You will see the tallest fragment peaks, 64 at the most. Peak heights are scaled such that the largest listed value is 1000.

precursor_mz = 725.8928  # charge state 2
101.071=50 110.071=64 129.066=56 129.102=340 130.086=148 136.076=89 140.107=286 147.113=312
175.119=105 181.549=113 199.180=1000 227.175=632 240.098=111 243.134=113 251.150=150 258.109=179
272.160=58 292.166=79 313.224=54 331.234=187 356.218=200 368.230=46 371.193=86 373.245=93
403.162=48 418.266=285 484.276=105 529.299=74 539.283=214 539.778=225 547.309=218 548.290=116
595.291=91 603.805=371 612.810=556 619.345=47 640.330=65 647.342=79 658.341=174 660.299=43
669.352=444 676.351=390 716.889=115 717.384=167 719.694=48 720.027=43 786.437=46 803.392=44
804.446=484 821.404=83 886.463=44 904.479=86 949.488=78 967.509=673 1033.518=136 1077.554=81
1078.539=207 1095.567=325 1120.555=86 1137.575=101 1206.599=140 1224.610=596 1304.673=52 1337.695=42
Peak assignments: 199.180 is a2, 967.509 is y7, 227.175 is b2, 1224.610 is y9, 612.810 is y9 2+, 804.446 is y6, 669.352 is y10 2+, 676.351 is y5, 603.805 is y9-H2O 2+, 129.102 is y1-H2O, 1095.567 is y8, 147.113 is y1, 418.266 is y3, 539.778 is y8-NH3 2+, 547.309 is y4, 539.283 is y8-H2O 2+, 1078.539 is y8-NH3, 356.218 is b3, 331.234 is y2, 258.109 is internal EQ, 658.341 is y5-H2O, 717.384 is p-NH3 2+, 130.086 is y1-NH3, 1206.599 is y9-H2O, 1033.518 is b8, 548.290 is y8 2+, 716.889 is p-H2O 2+, 243.134 is internal LE, 240.098 is internal EQ-H2O, 484.276 is b4, 136.076 is Y immonium, 904.479 is b7, 1120.555 is b9, 371.193 is internal LEQ, 1077.554 is y8-H2O, 292.166 is internal YK, 647.342 is b5, 529.299 is y4-H2O, 272.160 is internal SK(prop), 313.224 is y2-H2O, 1304.673 is b10, 101.071 is Q immonium, 619.345 is a5, 786.437 is y6-H2O, 886.463 is b7-H2O, 1337.695 is y10
First choice: LLEQYKEESK(prop)K
Certainty: fairly confident, 90%
Mass error: -0.3 ppm
Intensity explained: 87%
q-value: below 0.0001
Protein match: Heterogeneous nuclear ribonucleoprotein U (HNRNPU, Q00839)
Location: 665-675
Species: Homo sapiens

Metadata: Species in the dataset: Escherichia coli and Homo sapiens. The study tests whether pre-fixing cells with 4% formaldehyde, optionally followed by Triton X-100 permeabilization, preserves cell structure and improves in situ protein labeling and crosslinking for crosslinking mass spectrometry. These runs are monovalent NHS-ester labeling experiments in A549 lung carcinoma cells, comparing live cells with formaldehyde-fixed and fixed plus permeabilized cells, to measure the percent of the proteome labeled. Digestion: trypsin. Instrument: Orbitrap Eclipse, HCD.